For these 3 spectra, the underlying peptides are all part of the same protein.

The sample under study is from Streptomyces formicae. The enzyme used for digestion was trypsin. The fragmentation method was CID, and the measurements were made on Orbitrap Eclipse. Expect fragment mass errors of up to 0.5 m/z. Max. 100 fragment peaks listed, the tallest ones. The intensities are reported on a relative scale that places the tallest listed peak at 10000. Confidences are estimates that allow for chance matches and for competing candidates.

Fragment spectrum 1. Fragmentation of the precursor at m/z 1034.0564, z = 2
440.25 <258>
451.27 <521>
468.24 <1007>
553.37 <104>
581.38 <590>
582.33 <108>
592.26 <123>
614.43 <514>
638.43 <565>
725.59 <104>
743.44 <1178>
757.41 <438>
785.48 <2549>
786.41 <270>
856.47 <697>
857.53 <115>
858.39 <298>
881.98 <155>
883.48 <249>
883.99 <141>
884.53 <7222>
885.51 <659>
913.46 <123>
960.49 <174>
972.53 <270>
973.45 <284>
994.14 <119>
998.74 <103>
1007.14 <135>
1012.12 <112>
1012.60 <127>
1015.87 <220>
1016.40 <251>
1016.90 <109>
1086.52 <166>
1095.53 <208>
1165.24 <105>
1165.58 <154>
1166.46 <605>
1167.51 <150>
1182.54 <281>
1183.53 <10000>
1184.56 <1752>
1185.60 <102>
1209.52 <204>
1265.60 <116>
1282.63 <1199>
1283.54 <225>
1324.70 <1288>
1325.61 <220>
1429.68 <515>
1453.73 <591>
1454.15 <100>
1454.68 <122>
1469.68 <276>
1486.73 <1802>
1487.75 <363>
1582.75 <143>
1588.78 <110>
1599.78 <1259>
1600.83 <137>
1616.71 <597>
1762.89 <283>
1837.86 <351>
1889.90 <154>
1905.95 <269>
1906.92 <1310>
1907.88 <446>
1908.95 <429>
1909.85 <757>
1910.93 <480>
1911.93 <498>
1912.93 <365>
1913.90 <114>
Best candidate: [TMTpro]-YLGFVPNNDEYK[TMTpro] (prob. 99%)
Peak annotations: y1 at 451.27, y2 at 614.43, y3 at 743.44, y4 at 858.39, y5 at 972.53, y7 at 1183.53, y8 at 1282.63, y9 at 1429.68, y10 at 1486.73, y11 at 1599.78, b1 at 468.24, b2 at 581.38, b3 at 638.43, b4 at 785.48, b5 at 884.53, b7 at 1095.53, b8 at 1209.52, b9 at 1324.70, b10 at 1453.73, b11 at 1616.71, y7-H2O at 1165.58, y7-NH3 at 1166.46, y10-NH3 at 1469.68, a1 at 440.25, a2 at 553.37, a4 at 757.41, a5 at 856.47, b2 M+1 at 582.33, b4 M+1 at 786.41, b5 M+1 at 885.51, y7-NH3 M+1 at 1167.51, y7 M+1 at 1184.56, y8 M+1 at 1283.54, b9 M+1 at 1325.61, y10 M+1 at 1487.75, y11 M+1 at 1600.83

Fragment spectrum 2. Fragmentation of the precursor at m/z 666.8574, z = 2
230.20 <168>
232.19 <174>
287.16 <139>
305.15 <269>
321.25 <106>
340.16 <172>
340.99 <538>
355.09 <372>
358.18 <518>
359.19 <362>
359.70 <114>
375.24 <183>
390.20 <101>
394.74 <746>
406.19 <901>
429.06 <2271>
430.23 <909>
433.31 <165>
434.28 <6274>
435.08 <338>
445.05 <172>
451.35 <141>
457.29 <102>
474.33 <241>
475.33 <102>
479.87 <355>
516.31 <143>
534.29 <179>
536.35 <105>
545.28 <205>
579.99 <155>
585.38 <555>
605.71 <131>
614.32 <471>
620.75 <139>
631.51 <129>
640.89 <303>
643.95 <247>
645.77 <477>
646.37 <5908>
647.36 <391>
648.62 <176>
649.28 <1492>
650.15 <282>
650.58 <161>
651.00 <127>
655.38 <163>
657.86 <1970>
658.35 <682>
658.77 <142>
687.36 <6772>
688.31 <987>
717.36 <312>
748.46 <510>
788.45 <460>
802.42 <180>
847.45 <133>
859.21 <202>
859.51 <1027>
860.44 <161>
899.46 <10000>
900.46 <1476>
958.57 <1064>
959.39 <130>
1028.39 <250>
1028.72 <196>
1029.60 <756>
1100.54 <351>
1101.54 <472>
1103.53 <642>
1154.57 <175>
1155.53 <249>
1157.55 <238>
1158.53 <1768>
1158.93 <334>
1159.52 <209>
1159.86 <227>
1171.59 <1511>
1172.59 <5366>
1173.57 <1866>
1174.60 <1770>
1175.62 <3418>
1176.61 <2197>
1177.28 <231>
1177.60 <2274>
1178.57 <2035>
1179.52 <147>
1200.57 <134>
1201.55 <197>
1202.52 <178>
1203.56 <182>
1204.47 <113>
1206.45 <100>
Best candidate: [TMTpro]-EPDAAAVAER (prob. 99%)
Peak annotations: y4 at 474.33, y5 at 545.28, y7 at 687.36, y9 at 899.46, b1 at 434.28, b3 at 646.37, b4 at 717.36, b5 at 788.45, b6 at 859.51, b7 at 958.57, b8 at 1029.60, b9 at 1158.53, y3-NH3 at 358.18, a1 at 406.19, p-H2O^2 at 657.86, y4 M+1 at 475.33, b3 M+1 at 647.36, y7 M+1 at 688.31, b6 M+1 at 860.44, y9 M+1 at 900.46, b7 M+1 at 959.39

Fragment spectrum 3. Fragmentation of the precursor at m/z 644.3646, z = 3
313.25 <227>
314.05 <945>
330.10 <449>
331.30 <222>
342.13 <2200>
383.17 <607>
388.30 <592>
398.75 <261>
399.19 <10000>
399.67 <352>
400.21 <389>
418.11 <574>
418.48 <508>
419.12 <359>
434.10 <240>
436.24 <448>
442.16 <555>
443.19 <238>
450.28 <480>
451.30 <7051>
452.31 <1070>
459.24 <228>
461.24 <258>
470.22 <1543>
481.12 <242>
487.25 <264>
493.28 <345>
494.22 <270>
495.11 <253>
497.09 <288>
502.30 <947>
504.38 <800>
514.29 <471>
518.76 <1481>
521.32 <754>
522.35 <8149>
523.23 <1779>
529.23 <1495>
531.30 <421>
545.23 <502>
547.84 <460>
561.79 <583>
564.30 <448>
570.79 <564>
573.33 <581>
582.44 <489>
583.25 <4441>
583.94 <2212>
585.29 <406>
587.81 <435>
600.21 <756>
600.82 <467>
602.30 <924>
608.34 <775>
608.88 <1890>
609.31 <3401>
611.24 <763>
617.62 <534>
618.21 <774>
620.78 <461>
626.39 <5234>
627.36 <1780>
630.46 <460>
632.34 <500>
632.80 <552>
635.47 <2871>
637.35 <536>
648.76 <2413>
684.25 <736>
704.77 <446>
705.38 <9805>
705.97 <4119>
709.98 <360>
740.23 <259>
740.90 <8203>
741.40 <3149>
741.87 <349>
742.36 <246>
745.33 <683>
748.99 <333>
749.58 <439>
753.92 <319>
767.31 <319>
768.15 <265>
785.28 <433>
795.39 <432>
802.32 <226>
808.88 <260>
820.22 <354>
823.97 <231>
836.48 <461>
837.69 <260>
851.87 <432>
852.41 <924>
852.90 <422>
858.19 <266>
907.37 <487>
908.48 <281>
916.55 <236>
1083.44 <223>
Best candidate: [TMTpro]-FSPTVAEEMIAK[TMTpro] (prob. 99%)
Peak annotations: y1 at 451.30, y2 at 522.35, y3 at 635.47, b5 at 836.48, b7^2 at 518.76, b8^2 at 583.25, b10^2 at 705.38, b9^2 or y9^2 at 648.76, b11^2 or y11^2 at 740.90, y2 M+1 at 523.23

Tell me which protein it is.
Carbamoyltransferase (KY5_7630, A0A291QM68).

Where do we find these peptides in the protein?
FSPTVAEEMIAK (91-102), YLGFVPNNDEYK (220-231), EPDAAAVAER (408-417).

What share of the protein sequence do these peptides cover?
Sequence coverage: 34/598 residues, 6%.